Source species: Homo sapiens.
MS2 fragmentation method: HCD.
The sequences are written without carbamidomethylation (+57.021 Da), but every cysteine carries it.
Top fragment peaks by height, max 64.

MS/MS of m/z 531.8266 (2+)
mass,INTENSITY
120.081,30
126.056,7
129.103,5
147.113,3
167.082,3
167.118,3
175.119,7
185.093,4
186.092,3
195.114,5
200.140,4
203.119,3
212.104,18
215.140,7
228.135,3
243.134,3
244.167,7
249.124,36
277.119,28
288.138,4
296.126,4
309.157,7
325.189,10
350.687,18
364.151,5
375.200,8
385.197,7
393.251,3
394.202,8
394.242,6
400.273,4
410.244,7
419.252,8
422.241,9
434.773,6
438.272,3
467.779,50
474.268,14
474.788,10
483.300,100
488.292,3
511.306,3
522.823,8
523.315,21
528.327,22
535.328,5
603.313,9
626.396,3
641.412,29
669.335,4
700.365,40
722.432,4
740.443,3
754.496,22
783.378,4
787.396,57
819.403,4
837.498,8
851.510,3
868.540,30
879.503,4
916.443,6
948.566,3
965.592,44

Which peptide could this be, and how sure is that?
PPNLIQRPK (firm, 99%)

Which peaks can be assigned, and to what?
y1-18 129.103, y1 147.113, a2 167.118, b2 195.114, NL-28 internal 200.140, PN internal 212.104, NL internal 228.135, y2 244.167, b3 309.157, PNL internal 325.189, b7^2 410.244, b4 422.241, y7^2 434.773, PNLI internal 438.272, y8-17^2 474.788, y8^2 483.300, y4-17 511.306, prec-18^2 522.823, prec-17^2 523.315, y4 528.327, b5 535.328, y5 641.412, PNLIQR internal 722.432, y6 754.496, y7-17 851.510, y7 868.540, y8-17 948.566, y8 965.592

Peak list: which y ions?
y1, y2, y4, y5, y6, y7 and y8.

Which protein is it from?
WW domain-binding protein 11 (WBP11, Q9Y2W2), residues 537 to 545.

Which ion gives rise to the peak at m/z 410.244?
The peak at m/z 410.244 is b7^2: the first 7 residues (PPNLIQR), charge 2+.

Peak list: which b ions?
b2, b3, b4, b5 and b7.